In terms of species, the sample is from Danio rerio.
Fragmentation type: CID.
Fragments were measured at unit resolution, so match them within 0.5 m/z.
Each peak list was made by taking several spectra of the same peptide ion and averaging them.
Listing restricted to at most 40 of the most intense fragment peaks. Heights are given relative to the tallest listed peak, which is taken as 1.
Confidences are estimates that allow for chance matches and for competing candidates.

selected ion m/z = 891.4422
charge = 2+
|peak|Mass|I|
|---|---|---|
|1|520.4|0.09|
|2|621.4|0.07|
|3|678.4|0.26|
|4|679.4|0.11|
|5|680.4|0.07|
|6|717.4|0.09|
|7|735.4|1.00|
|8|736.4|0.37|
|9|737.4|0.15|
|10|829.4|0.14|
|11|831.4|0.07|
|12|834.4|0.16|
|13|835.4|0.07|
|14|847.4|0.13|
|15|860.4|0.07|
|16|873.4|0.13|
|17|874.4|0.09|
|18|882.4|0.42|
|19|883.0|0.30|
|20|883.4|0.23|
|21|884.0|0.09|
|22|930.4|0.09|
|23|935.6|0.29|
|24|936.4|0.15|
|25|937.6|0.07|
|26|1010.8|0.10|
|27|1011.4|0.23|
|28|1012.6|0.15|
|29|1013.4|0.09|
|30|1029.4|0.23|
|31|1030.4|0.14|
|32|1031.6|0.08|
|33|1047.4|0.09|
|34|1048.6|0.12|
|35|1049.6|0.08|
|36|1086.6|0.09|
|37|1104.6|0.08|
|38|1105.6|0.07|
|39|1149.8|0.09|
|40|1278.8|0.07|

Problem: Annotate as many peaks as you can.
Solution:
ion	m/z
y4	520.4
y5 +T	621.4
y6 +G	678.4
y7 +G	735.4
y8 +V	834.4
y9 +T	935.6
y10 +L	1048.6
y12 +ET	1278.8
b8	847.4
b10 +TV	1047.4
b11 +G	1104.6
y7-H2O	717.4
b8-H2O	829.4
b9-H2O	930.4
b11-H2O	1086.6
p-H2O++	882.4
y6 13C	679.4
y7 13C	736.4
y8 13C	835.4
y9 13C	936.4
y10 13C	1049.6
b11 13C	1105.6

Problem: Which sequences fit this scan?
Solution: {"AGEM[Oxidation]VETLTVGGTTMIR": "99%"}